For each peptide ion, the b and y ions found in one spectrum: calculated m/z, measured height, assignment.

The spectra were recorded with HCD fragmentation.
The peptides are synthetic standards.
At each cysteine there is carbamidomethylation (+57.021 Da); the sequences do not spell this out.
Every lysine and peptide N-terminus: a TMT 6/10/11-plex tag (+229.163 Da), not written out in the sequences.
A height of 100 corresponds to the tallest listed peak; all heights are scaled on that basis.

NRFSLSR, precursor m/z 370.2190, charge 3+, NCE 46
175.119,100 <y1>; 250.661,22 <b2(2+)>; 262.151,41 <y2>;
324.195,5 <b3(2+)>; 344.213,48 <b1>; 367.711,4 <b4(2+)>;
375.235,20 <y3>; 462.267,46 <y4>; 500.314,1 <b2>;
609.336,15 <y5>; 734.415,1 <b4>

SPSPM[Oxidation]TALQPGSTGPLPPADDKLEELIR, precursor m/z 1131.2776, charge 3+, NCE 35
175.119,33 <y1>; 288.203,6 <y2>; 317.202,55 <b1>;
401.287,16 <y3>; 501.287,69 <b3>; 530.330,19 <y4>;
565.361,43 <y7(2+)>; 598.340,1 <b4>; 622.874,31 <y8(2+)>;
659.372,7 <y5>; 680.388,4 <y9(2+)>; 715.906,3 <y10(2+)>;
745.375,14 <b5>; 764.433,18 <y11(2+)>; 772.456,8 <y6>;
812.959,100 <y12(2+)>; 846.423,12 <b6>; 869.501,4 <y13(2+)>;
917.460,31 <b7>; 918.027,7 <y14(2+)>; 946.538,12 <y15(2+)>;
997.062,4 <y16(2+)>; 1030.544,35 <b8>; 1040.578,4 <y17(2+)>;
1117.615,27 <y19(2+)>; 1129.714,40 <y7>; 1158.603,58 <b9>;
1181.644,2 <y20(2+)>; 1244.741,32 <y8>; 1273.705,3 <y22(2+)>;
1359.768,7 <y9>; 1399.709,3 <b12>; 1430.805,7 <y10>;
1527.858,29 <y11>; 1557.778,3 <b14>; 1624.911,73 <y12>;
1835.048,8 <y14>; 1892.069,5 <y15>

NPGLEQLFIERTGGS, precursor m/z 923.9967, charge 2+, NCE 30
106.050,1 <y1>; 321.140,2 <y4>; 344.213,100 <b1>;
441.266,3 <b2>; 477.242,11 <y5>; 498.287,6 <b3>;
606.284,7 <y6>; 611.371,11 <b4>; 719.368,5 <y7>;
740.414,14 <b5>; 752.394,26 <y14(2+)>; 763.930,13 <b11(2+)>;
814.454,9 <b12(2+)>; 842.965,3 <b13(2+)>; 866.437,9 <y8>;
868.473,16 <b6>; 979.521,5 <y9>; 981.557,9 <b7>;
1107.579,7 <y10>; 1128.625,7 <b8>; 1241.709,5 <b9>;
1370.752,3 <b10>; 1406.727,3 <y13>; 1503.780,29 <y14>

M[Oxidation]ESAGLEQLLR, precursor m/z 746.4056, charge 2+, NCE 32
175.119,100 <y1>; 288.203,8 <y2>; 377.206,17 <b1>;
401.287,9 <y3>; 506.248,16 <b2>; 529.346,60 <y4>;
593.280,9 <b3>; 658.388,11 <y5>; 664.317,10 <b4>;
721.339,20 <b5>; 828.494,26 <y7>; 834.423,25 <b6>;
963.465,25 <b7>; 986.563,58 <y9>; 1091.524,20 <b8>;
1115.605,55 <y10>; 1204.608,10 <b9>; 1317.692,10 <b10>

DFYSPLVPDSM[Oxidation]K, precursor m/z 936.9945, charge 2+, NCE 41
345.197,100 <b1>; 376.276,25 <y1>; 492.266,62 <b2>;
610.343,4 <y3>; 655.329,41 <b3>; 742.361,38 <b4>;
822.423,8 <y5>; 839.414,7 <b5>; 952.498,18 <b6>;
1051.566,5 <b7>

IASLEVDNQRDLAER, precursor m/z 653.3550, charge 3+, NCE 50
175.119,100 <y1>; 304.162,9 <y2>; 343.254,45 <b1>;
375.199,16 <y3>; 380.209,1 <y6(2+)>; 414.291,49 <b2>;
444.238,1 <y7(2+)>; 488.283,48 <y4>; 501.260,4 <y8(2+)>;
501.323,84 <b3>; 603.310,20 <y5>; 614.407,26 <b4>;
735.891,2 <b11(2+)>; 743.450,28 <b5>; 842.518,2 <b6>;
957.545,4 <b7>

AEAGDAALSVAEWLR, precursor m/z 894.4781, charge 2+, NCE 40
175.119,94 <y1>; 288.203,14 <y2>; 301.207,54 <b1>;
430.250,75 <b2>; 474.282,51 <y3>; 501.287,20 <b3>;
558.308,13 <b4>; 603.325,7 <y4>; 673.335,100 <b5>;
744.373,61 <b6>; 773.430,9 <y6>; 815.410,91 <b7>;
860.462,12 <y7>; 928.494,27 <b8>; 973.547,7 <y8>;
1015.526,23 <b9>; 1044.584,10 <y9>; 1114.594,5 <b10>;
1115.621,69 <y10>; 1185.631,9 <b11>; 1230.648,5 <y11>;
1287.669,12 <y12>; 1314.674,9 <b12>; 1358.706,17 <y13>;
1487.749,8 <y14>

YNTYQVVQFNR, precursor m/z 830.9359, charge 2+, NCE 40
175.119,49 <y1>; 289.162,14 <y2>; 393.234,37 <b1>;
436.230,13 <y3>; 507.276,36 <b2>; 564.289,25 <y4>;
608.324,50 <b3>; 663.357,13 <y5>; 762.426,14 <y6>;
771.387,39 <b4>; 890.484,14 <y7>; 899.446,100 <b5>;
998.514,38 <b6>; 1053.548,20 <y8>; 1097.583,16 <b7>;
1154.595,11 <y9>; 1268.638,24 <y10>

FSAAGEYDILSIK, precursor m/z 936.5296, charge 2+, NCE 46
376.276,68 <y1>; 377.239,81 <b1>; 464.271,100 <b2>;
489.360,18 <y2>; 535.308,69 <b3>; 576.392,24 <y3>;
605.350,2 <y8(2+)>; 606.345,42 <b4>; 663.366,31 <b5>;
689.476,10 <y4>; 792.409,36 <b6>; 802.560,4 <y5>;
917.587,1 <y6>; 955.472,7 <b7>; 1070.499,53 <b8>;
1183.583,3 <b9>

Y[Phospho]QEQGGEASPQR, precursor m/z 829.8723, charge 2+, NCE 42
175.119,100 <y1>; 303.178,5 <y2>; 400.230,74 <y3>;
473.200,66 <b1>; 487.262,35 <y4>; 558.299,67 <y5>;
601.258,44 <b2>; 687.342,8 <y6>; 730.301,48 <b3>;
744.363,18 <y7>; 801.385,37 <y8>; 858.360,36 <b4>;
915.381,17 <b5>; 929.444,32 <y9>; 972.403,22 <b6>;
1058.486,20 <y10>; 1101.445,29 <b7>; 1172.482,14 <b8>;
1186.545,16 <y11>; 1259.514,6 <b9>; 1484.626,11 <b11>